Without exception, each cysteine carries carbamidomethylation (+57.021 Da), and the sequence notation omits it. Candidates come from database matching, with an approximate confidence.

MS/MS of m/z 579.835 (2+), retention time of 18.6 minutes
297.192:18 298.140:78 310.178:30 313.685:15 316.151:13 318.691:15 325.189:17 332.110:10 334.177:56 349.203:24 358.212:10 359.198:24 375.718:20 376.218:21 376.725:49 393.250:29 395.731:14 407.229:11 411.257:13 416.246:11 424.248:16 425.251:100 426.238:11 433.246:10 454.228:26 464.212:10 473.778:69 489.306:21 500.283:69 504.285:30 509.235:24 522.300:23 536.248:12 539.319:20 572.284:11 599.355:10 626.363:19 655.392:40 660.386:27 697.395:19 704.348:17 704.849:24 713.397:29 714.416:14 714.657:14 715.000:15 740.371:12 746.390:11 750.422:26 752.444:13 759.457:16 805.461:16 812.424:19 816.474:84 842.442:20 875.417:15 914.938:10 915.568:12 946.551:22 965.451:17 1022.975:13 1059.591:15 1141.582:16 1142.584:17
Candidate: VGSVGVRPPPPP - 99%
Modified residues: none; Elemental formula: C53H87N15O14; Calculated monoisotopic mass: 1157.6557 Da; Share of listed intensity explained: 37%; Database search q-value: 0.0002; Neutral mass: 1157.655 Da; Specificity: one end was not made by the enzyme; Residues whose order the peaks leave open: G2-V4
Peaks accounted for: y3+ (310.178), b4-H2O+ (325.189), b8++ (376.725), y4+ (407.229), b9-H2O++ (416.246), b9++ (425.251), b10++ (473.778), y5+ (504.285), b11++ (522.300), b7+ (655.392), y6+ (660.386), b8+ (752.444), y7+ (759.457), y8+ (816.474), b10+ (946.551), y11+ (1059.591)

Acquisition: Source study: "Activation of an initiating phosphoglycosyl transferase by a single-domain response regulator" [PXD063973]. Sample from Myxococcus xanthus DK 1622. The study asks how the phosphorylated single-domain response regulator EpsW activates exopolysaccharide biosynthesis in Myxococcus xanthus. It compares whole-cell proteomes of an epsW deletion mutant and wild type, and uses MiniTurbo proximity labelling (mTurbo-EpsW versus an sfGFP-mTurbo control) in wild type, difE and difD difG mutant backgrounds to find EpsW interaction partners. The sample: strain: DK1622 background; material: cells. Proteins were proteolysed with trypsin. The instrument was Orbitrap Exploris 480, and the fragmentation method was HCD.